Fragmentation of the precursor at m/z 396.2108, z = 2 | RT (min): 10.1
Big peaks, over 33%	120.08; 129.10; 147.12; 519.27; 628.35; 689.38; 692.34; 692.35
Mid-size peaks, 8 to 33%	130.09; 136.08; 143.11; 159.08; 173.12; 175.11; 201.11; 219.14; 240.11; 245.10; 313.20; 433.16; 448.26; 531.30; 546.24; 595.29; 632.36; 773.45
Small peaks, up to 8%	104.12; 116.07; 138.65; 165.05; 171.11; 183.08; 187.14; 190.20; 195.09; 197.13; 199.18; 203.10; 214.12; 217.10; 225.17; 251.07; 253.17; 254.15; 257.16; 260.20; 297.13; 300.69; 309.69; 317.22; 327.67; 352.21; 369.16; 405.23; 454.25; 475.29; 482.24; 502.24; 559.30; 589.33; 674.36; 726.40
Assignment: VPM[Oxidation]MGIK - confident, 98%
PTMs: oxidation on M3
Error: -1.4 ppm
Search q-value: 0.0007
Order not fixed by the main ion series: I6-K7
Annotation: 130.09 -> y1-NH3, 197.13 -> b2, 260.20 -> y2, 317.22 -> y3, 448.26 -> y4, 531.30 -> y5-CH4SO, 595.29 -> y5, 628.35 -> y6-CH4SO, 692.35 -> y6
Likely co-fragmented peptide: TGLNMVR, charge 2, m/z 395.72; its peaks: 405.23 -> y3, 519.27 -> y4, 632.36 -> y5, 689.38 -> y6

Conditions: Digest: trypsin.